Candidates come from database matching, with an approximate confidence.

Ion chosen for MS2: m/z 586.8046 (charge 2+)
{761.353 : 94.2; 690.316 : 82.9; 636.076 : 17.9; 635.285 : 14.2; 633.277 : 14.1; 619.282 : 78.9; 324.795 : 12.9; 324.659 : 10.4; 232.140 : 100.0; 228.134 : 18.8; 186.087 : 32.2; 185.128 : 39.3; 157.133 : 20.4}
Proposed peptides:
  ALVQAAGSGAN[+0.9840]GR (prob. 90%)
PTMs: deamidation on N11
Theoretical neutral mass: 1171.5945 Da
Precursor error: +0.1 ppm
Explained intensity: 81%
Cleavages seen: 5 of 12
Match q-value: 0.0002
Protein: Histone 24 (his-24, P10771)
Position in protein: 96-108
Protein's organism: Caenorhabditis elegans
Measured neutral mass: 1171.595 Da
Fragment assignments:
mz,ion
157.133,a2
185.128,b2
228.134,VQ internal
232.140,y2
619.282,y7
690.316,y8
761.353,y9

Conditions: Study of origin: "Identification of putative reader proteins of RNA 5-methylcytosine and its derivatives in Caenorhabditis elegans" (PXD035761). Organism(s): Caenorhabditis elegans. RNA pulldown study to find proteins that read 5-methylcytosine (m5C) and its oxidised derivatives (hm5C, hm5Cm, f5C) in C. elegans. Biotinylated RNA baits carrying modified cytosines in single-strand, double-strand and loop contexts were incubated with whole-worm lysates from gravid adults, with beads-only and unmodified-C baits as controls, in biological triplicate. Sample details: material: whole worm lysate, RNA bait pulldown; time: gravid adult; medium: NGM plates with E. coli HB101. Protease used: trypsin. Instrument = Q Exactive. Fragments with a clear isotope pattern were recalculated as singly charged ions.